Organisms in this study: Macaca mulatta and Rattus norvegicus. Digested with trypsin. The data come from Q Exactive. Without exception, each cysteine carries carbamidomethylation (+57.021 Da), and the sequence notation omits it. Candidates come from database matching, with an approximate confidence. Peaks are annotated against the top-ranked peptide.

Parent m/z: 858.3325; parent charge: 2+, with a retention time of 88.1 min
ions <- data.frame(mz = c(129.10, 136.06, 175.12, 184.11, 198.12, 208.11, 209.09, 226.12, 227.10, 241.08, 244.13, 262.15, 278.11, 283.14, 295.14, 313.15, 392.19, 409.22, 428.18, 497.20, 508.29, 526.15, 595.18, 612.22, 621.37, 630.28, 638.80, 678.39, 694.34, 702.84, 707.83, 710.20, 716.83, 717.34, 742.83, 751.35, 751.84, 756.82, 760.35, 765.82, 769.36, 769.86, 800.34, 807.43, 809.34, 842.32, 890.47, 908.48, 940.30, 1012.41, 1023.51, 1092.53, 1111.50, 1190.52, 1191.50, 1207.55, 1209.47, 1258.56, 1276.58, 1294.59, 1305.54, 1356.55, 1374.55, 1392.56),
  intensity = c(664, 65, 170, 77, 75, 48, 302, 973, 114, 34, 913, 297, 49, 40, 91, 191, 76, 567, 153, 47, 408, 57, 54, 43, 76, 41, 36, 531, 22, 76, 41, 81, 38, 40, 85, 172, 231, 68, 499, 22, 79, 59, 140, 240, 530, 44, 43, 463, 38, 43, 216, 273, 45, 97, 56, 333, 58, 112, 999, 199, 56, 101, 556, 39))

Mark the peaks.
- 175.12: y1
- 226.12: b2-H2O
- 227.10: b2-NH3
- 244.13: b2
- 262.15: y2
- 313.15: b3-H3PO4
- 392.19: y3-NH3
- 409.22: y3
- 428.18: b4-H3PO4
- 508.29: y4
- 526.15: b4
- 595.18: b5-H3PO4
- 621.37: y5
- 678.39: y6
- 710.20: b6-H3PO4
- 807.43: y7
- 809.34: precursor-H3PO4^2
- 890.47: y8-H2O
- 908.48: y8
- 940.30: b8-H3PO4
- 1023.51: y9
- 1092.53: y10-H3PO4
- 1207.55: y11-H3PO4
- 1209.47: b11-H3PO4
- 1305.54: y11
- 1374.55: y12-H3PO4

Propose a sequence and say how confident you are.
DKS(+79.97)DS(+79.97)DTEGLVFSR
Reliability: very high, 99%

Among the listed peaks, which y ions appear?
y1, y2, y3, y4, y5, y6, y7, y8, y9 and y11.

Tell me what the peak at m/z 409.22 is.
What appears at m/z 409.22 is y3, namely the last 3 residues (FSR), charge 1+.

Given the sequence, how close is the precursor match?
m/z calculated: 858.3317. Resulting error: +0.9 ppm.